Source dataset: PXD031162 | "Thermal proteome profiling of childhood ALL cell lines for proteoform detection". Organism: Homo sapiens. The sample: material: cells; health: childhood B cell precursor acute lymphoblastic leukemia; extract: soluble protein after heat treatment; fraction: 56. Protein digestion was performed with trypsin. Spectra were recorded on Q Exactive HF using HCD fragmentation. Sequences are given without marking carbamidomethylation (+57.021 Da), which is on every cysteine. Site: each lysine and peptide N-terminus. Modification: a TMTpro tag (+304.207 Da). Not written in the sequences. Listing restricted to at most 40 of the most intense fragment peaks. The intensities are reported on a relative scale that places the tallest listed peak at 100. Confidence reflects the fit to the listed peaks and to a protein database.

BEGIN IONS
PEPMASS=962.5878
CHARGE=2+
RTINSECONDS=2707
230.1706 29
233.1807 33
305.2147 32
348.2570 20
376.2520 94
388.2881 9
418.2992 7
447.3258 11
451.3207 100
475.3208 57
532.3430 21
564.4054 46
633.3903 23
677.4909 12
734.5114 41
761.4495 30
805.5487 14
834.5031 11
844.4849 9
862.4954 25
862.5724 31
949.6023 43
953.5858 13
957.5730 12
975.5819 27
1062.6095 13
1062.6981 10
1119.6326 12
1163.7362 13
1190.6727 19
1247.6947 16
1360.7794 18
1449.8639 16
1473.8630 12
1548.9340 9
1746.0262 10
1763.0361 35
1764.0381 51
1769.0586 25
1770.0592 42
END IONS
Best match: AVGTQTLSGAGLLK
Confidence: secure, 99%
Modifications: only the fixed ones
Monoisotopic mass: 1923.1650 Da
Error: -2.1 ppm
Share of listed intensity explained: 76%
Cleavages seen: 13 of 13
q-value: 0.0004
Species: Homo sapiens
Measured neutral mass: 1923.161 Da
Stretches of unproven order: none
Ions assigned:
451.3207 → y1
564.4054 → y2
677.4909 → y3
734.5114 → y4
805.5487 → y5
862.5724 → y6
949.6023 → y7
1163.7362 → y9
1449.8639 → y12
1548.9340 → y13
376.2520 → b1
475.3208 → b2
532.3430 → b3
633.3903 → b4
761.4495 → b5
862.4954 → b6
975.5819 → b7
1062.6095 → b8
1119.6326 → b9
1190.6727 → b10
1247.6947 → b11
1360.7794 → b12
1473.8630 → b13
844.4849 → b6-H2O
957.5730 → b7-H2O
348.2570 → a1
447.3258 → a2
834.5031 → a6
953.5858 → prec-H2O²⁺
305.2147 → tag ion